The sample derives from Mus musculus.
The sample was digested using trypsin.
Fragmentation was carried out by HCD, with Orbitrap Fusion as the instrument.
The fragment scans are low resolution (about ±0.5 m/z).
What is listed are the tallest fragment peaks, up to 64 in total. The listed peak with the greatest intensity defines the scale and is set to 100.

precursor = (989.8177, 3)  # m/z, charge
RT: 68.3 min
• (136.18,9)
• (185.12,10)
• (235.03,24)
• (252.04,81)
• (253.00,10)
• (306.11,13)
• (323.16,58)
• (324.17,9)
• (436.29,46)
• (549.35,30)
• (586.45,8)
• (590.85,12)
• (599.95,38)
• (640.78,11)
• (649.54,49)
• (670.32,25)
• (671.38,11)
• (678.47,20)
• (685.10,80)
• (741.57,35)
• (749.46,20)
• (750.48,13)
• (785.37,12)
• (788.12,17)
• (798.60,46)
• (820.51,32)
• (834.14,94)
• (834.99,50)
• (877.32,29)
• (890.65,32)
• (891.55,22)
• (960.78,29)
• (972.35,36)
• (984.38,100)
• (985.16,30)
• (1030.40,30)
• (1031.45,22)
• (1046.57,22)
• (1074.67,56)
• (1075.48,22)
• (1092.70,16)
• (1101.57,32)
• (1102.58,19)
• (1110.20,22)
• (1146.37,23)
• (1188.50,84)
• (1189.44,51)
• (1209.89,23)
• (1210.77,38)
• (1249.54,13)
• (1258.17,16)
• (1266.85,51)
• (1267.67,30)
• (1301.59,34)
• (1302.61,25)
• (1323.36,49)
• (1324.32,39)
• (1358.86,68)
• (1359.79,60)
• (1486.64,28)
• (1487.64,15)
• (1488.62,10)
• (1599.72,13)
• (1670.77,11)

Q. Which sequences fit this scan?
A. NHALLEAAGPSHVAINAISANMDSFSSSR
Estimated probability: 99%

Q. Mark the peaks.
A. b2-NH3 (235.03), b2 (252.04), b3-NH3 (306.11), b3 (323.16), y4 or b4 (436.29), b5 (549.35), b12(2+) (599.95), b13(2+) (649.54), y6 (670.32), y6 M+1 (671.38), b6 (678.47), b14(2+) (685.10), b15(2+) (741.57), b7 (749.46), y7 (785.37), b16(2+) (798.60), b8 (820.51), b17(2+) (834.14), b18(2+) (890.65), b20-H2O(2+) (960.78), y9 (1030.40), y9 M+1 (1031.45), y21(2+) (1074.67), y10 (1101.57), y10 M+1 (1102.58), y22(2+) (1110.20), y11 (1188.50), y11 M+1 (1189.44), y24(2+) (1209.89), b25(2+) or y25(2+) (1266.85), y12 (1301.59), y12 M+1 (1302.61), y26(2+) (1323.36), y27(2+) (1358.86), y14 (1486.64), y14 M+1 (1487.64), y15 (1599.72), y16 (1670.77)

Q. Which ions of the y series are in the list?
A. y6, y7, y9, y10, y11, y12, y14, y15, y16, y21, y22, y24, y26 and y27.

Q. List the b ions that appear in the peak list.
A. b2, b3, b5, b6, b7, b8, b12, b13, b14, b15, b16, b17 and b18.

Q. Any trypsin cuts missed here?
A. None.

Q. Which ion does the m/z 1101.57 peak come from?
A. m/z 1101.57 is y10: the last 10 residues (ANMDSFSSSR), charge 1+.